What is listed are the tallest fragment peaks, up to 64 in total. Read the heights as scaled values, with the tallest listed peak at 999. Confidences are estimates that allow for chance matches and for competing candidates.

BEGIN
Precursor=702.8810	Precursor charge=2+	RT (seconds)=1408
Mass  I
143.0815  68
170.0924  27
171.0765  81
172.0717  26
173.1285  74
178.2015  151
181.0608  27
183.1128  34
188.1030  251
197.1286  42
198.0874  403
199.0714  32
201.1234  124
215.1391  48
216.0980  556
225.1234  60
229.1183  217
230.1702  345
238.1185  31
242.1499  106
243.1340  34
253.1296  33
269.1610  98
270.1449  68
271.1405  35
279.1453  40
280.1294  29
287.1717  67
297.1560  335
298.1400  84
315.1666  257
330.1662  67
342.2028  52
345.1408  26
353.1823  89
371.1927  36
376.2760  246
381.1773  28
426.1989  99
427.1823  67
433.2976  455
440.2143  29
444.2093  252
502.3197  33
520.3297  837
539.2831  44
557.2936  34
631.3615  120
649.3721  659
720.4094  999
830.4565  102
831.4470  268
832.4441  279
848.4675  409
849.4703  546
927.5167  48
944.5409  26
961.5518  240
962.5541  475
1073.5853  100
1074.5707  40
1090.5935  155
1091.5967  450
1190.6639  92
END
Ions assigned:
- y5, 720.4094
- y3, 520.3297
- y4, 649.3721
- b2, 216.0980
- y2, 433.2976
- y6, 848.4675
- b2-H2O, 198.0874
- tag ion, 230.1702
- b3-H2O, 297.1560
- y6-NH3 13C, 832.4441
- y6-NH3, 831.4470
- b3, 315.1666
- b4, 444.2093
- a2, 188.1030
- y1, 376.2760
- y7, 961.5518
- VE internal, 229.1183
- y8, 1090.5935
- TV internal, 201.1234
- y4-H2O, 631.3615
- LQ internal, 242.1499
- y6-H2O, 830.4565
- b4-H2O, 426.1989
- ELQ-H2O internal, 353.1823
- b3-NH3, 298.1400
- TV-CO internal, 173.1285
- a3, 287.1717
- b4-NH3, 427.1823
- TVE internal, 330.1662
- EL-H2O internal, 225.1234
- VEL internal, 342.2028
- EL-CO internal, 215.1391
- b5-H2O, 539.2831
- ELQ internal, 371.1927
- b5, 557.2936
- TV-H2O internal, 183.1128
- EL internal, 243.1340
- y3-H2O, 502.3197
- b2-NH3, 199.0714
- AESG internal, 345.1408
Leading candidate: NTVELQAESGK[+229.1629] (0.99)
Precursor error: +1.1 ppm | Explained intensity: 77% | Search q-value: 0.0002 | Source protein: Protein phosphatase 1G (Ppm1g, Q61074) | Species: Mus musculus | Residues the ladder does not order: N1-T2

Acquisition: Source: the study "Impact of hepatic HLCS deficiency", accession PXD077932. Organism(s): Mus musculus. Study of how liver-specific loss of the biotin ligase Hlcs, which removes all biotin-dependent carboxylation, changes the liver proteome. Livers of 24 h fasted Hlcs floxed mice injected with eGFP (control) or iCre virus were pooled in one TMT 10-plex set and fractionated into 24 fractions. Experimental condition: run type: fraction series; material: liver; genotype: Hlcs floxed; time: 24 h fasted; tmt mix: eGFP-injected control and iCre-injected Hlcs liver knockout; fraction: 2. Digest: trypsin. Tandem mass spectra were obtained on Orbitrap Fusion Lumos by means of HCD fragmentation.